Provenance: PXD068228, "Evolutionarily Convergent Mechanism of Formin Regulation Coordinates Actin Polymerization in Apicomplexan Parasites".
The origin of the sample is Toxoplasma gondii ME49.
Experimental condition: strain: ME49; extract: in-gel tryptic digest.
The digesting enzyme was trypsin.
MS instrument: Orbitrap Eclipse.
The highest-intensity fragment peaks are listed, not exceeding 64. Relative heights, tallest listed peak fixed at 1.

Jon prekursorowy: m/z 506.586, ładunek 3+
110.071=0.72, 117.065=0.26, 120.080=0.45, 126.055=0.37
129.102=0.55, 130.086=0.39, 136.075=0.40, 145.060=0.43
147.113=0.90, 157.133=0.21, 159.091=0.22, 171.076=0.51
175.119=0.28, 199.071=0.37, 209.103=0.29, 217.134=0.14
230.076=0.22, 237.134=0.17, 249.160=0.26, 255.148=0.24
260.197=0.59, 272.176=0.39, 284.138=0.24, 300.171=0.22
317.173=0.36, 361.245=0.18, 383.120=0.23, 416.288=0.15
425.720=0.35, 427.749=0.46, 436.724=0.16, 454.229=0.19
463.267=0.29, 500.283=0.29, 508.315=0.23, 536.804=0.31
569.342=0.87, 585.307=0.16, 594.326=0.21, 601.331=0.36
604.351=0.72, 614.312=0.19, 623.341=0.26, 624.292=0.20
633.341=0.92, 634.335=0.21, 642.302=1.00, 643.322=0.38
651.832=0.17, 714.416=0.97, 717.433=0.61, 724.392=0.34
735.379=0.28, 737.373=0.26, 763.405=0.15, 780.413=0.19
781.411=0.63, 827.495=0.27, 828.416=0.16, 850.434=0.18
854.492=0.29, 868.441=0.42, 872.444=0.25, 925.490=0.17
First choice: ESDNFAHLGMGVLK
Certainty: high, 99%
Mods: none; Formula: C66H104N18O21S; Intensity explained: 30%; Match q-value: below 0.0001; Source protein: Uncharacterized protein (TGME49_312420, S8EY22); Position in protein: 1036-1049; Protein's organism: Toxoplasma gondii
Ion assignments:
147.113: y1
260.197: y2
416.288: y4
604.351: y6
717.433: y7
854.492: y8
427.749: y8++
463.267: y9++
536.804: y10++
129.102: y1-H2O
130.086: y1-NH3
585.307: y11-NH3++
199.071: b2-H2O
110.071: immonium H
120.080: immonium F
Likely co-fragmented peptide: WLLTPVER, 2+, precursor 507.29. Ions: y1 175.119, b2 300.171, y4 500.283, y5 601.331, y6 714.416, y7 827.495